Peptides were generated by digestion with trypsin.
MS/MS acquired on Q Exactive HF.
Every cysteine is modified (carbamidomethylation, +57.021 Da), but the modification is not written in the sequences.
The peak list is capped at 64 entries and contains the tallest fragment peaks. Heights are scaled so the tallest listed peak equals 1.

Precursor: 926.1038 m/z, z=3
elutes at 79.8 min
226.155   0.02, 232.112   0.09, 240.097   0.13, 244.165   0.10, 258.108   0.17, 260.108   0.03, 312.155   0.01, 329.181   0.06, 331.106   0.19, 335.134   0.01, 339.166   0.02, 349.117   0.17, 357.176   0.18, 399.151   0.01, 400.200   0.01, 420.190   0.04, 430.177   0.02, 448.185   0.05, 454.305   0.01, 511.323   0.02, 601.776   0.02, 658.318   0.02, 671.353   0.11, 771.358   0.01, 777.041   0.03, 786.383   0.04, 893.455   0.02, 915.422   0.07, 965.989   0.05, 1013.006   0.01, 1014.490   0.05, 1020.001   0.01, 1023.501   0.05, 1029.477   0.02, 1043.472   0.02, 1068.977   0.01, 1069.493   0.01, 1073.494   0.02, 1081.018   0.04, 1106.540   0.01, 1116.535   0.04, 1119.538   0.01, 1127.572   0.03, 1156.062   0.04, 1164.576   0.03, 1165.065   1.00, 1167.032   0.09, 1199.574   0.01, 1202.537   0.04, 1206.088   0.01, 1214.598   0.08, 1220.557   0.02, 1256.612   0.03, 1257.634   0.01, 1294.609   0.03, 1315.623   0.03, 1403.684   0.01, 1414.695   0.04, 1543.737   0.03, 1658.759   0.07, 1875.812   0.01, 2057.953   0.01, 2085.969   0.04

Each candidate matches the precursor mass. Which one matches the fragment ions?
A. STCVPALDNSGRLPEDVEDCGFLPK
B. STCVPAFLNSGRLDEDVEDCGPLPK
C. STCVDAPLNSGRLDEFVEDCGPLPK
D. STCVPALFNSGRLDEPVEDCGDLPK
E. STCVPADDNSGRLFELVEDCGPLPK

The peptide is STCVPADDNSGRLFELVEDCGPLPK (E). Number of matched b and y ions: 8 for A, 15 for B, 13 for C, 9 for D and 19 for E.

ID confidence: 99%
Peak labels: 226.155 = y2-H2O, 232.112 = internal CV-CO, 244.165 = y2, 260.108 = internal CV, 331.106 = b3-H2O, 349.117 = b3, 399.151 = internal PADD, 420.190 = a4, 430.177 = b4-H2O, 448.185 = b4, 454.305 = y4, 511.323 = y5, 671.353 = y6, 786.383 = y7, 915.422 = y8, 965.989 = y17++, 1014.490 = y9, 1023.501 = y18++, 1081.018 = y19++, 1116.535 = y20++, 1127.572 = y10, 1156.062 = y21-H2O++, 1165.065 = y21++, 1206.088 = y22-NH3++, 1214.598 = y22++, 1256.612 = y11, 1294.609 = y23++, 1403.684 = y12